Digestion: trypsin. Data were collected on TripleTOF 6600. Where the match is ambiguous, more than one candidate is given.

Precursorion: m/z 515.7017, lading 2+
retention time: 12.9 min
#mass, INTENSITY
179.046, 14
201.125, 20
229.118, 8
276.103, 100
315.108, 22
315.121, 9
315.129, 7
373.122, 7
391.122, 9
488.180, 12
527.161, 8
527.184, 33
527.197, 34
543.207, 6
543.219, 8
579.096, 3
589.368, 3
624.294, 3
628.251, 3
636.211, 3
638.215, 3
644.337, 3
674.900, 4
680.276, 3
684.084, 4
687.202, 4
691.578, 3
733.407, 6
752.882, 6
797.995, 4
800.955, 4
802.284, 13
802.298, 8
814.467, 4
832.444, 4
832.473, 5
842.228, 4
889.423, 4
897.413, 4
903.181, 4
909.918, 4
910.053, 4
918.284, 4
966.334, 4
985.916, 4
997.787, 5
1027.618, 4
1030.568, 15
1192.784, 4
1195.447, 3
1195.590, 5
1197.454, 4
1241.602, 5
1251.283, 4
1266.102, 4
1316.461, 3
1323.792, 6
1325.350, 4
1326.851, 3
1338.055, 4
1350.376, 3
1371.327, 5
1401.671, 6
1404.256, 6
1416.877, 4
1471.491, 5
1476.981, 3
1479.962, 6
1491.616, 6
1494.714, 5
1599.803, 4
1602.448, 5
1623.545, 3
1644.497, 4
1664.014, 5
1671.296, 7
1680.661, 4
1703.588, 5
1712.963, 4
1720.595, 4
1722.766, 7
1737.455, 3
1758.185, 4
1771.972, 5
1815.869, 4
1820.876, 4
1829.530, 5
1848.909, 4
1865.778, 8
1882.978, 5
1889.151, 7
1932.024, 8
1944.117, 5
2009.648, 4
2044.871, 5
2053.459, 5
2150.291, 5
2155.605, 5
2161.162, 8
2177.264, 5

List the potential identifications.
VEPGC[Carbamidomethyl]PDPC[Carbamidomethyl]
Confidence in the match: 0.98
Could also be: -

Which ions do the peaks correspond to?
- y1+ +C[Carbamidomethyl], 179.046
- y2+ +P, 276.103
- y3+ +D, 391.122
- y4+ +P, 488.180
- y7+ +PGC[Carbamidomethyl], 802.284
- b2+ +VE, 229.118
- b5+ +PGC[Carbamidomethyl], 543.219
- y3-H2O+, 373.122
- a2+, 201.125

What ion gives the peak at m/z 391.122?
m/z 391.122 = y3+; the last 3 residues (DPC), charge 1+.

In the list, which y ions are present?
y1, y2, y3, y4 and y7.

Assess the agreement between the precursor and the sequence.
Calculated m/z 515.7021 implies an error of -0.7 ppm.

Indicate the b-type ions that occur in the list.
b2 and b5.